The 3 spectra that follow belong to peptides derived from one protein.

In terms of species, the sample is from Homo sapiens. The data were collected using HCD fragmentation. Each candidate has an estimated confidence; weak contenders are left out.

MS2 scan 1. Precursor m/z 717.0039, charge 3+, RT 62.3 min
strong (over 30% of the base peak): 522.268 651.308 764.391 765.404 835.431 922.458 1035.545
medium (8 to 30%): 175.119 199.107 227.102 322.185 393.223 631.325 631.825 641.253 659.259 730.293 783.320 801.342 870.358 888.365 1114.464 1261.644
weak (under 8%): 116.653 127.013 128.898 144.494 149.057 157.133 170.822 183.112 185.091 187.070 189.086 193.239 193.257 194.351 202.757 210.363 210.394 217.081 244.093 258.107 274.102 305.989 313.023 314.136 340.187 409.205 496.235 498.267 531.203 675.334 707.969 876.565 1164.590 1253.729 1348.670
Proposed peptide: SEGAGEGAAASPELSALEEAFR
Confidence: near certain
Interpreted peaks: 175.119 (y1 +R), 322.185 (y2 +F), 393.223 (y3 +A), 522.268 (y4 +E), 651.308 (y5 +E), 764.391 (y6 +L), 835.431 (y7 +A), 922.458 (y8 +S), 1035.545 (y9 +L), 1164.590 (y10 +E), 1261.644 (y11 +P), 631.325 (y11++), 1348.670 (y12 +S), 217.081 (b2 +SE), 274.102 (b3 +G), 531.203 (b6 +AGE), 659.259 (b8 +GA), 730.293 (b9 +A), 801.342 (b10 +A), 888.365 (b11 +S), 1114.464 (b13 +PE), 641.253 (b8-H2O), 783.320 (b10-H2O), 870.358 (b11-H2O), 189.086 (a2), 185.091 (internal SP), 187.070 (internal EG), 199.107 (internal PE-CO), 227.102 (internal PE), 244.093 (internal GEG), 258.107 (internal EGA), 314.136 (internal SPE), 340.187 (internal PEL)

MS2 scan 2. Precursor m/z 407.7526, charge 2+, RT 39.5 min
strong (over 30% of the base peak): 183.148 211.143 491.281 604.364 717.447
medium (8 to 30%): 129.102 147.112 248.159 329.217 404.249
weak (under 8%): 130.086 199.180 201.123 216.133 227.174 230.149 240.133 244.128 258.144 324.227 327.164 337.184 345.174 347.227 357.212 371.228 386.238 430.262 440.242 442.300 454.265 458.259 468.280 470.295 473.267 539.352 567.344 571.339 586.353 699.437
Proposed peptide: PIISGVTK
Confidence: near certain
Interpreted peaks: 147.112 (y1 +K), 248.159 (y2 +T), 347.227 (y3 +V), 404.249 (y4 +G), 491.281 (y5 +S), 604.364 (y6 +I), 717.447 (y7 +I), 211.143 (b2 +PI), 324.227 (b3 +I), 468.280 (b5 +SG), 567.344 (b6 +V), 129.102 (y1-H2O), 130.086 (y1-NH3), 230.149 (y2-H2O), 329.217 (y3-H2O), 386.238 (y4-H2O), 473.267 (y5-H2O), 586.353 (y6-H2O), 699.437 (y7-H2O), 183.148 (a2), 539.352 (a6), 199.180 (internal II-CO), 201.123 (internal IS), 227.174 (internal II), 240.133 (internal ISG-H2O), 244.128 (internal SGV), 258.144 (internal ISG), 345.174 (internal SGVT), 357.212 (internal ISGV), 371.228 (internal IISG)

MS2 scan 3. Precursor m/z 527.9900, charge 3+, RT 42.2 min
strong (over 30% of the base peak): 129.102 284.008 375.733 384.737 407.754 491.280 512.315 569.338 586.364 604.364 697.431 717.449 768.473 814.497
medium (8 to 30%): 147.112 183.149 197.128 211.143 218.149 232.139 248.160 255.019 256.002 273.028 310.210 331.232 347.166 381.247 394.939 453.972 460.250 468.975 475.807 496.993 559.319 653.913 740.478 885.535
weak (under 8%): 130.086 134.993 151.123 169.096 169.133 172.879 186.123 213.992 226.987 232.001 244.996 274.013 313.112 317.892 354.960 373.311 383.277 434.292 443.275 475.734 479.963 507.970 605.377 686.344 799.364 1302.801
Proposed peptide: RLIEGKAPIISGVTK
Confidence: near certain
Interpreted peaks: 147.112 (y1 +K), 248.160 (y2 +T), 491.280 (y5 +SGV), 604.364 (y6 +I), 717.449 (y7 +I), 814.497 (y8 +P), 407.754 (y8++), 885.535 (y9 +A), 443.275 (y9++), 383.277 (b3 +RLI), 512.315 (b4 +E), 569.338 (b5 +G), 697.431 (b6 +K), 768.473 (b7 +A), 384.737 (b7++), 129.102 (y1-H2O), 130.086 (y1-NH3), 586.364 (y6-H2O), 375.733 (b7-H2O++), 740.478 (a7), 169.096 (internal AP), 183.149 (internal PI-CO), 186.123 (internal GK), 211.143 (internal PI)

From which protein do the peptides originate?
Tubulin polymerization-promoting protein (TPPP, O94811).

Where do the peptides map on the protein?
SEGAGEGAAASPELSALEEAFR (35-56), RLIEGKAPIISGVTK (142-156), PIISGVTK (149-156).

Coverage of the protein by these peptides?
Of the 219 residues in the protein, the peptides cover 37, or 17%.